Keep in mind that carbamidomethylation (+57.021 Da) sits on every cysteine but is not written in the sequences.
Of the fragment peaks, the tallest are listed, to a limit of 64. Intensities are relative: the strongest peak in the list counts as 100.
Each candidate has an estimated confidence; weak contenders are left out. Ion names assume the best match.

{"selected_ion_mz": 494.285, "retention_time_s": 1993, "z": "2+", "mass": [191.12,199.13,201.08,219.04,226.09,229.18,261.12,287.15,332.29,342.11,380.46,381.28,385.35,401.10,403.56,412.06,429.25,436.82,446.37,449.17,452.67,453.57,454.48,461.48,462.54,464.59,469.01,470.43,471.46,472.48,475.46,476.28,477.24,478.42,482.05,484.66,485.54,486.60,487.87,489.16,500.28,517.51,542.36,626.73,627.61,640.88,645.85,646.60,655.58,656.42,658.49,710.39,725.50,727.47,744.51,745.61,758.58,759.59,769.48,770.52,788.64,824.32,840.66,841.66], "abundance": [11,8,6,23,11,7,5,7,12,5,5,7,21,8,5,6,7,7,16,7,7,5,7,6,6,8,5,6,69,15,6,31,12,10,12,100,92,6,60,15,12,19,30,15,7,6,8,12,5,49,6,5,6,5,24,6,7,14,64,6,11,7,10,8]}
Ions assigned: y4 = 471.46, y7 = 769.48, y6 = 656.42, y5 = 542.36, b2 = 219.04, y7++ = 385.35, b5 = 517.51, b4 = 446.37, y4 13C = 472.48, b3 = 332.29, b5-NH3 = 500.28, a2 = 191.12, y8 = 840.66, b4-NH3 = 429.25, y7 13C = 770.52, b2-H2O = 201.08, y2 = 261.12, b7-NH3 = 710.39, b7 = 727.47
Rank 1: FAINAPLNK
Estimated probability: 50%
Competing matches: FALNAPLNK - 50%
Measured neutral mass: 986.555 Da

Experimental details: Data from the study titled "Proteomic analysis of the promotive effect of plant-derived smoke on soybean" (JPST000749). Enzyme: trypsin. These spectra were measured on LTQ Orbitrap. Fragment masses are of low resolution, good to about 0.5 m/z.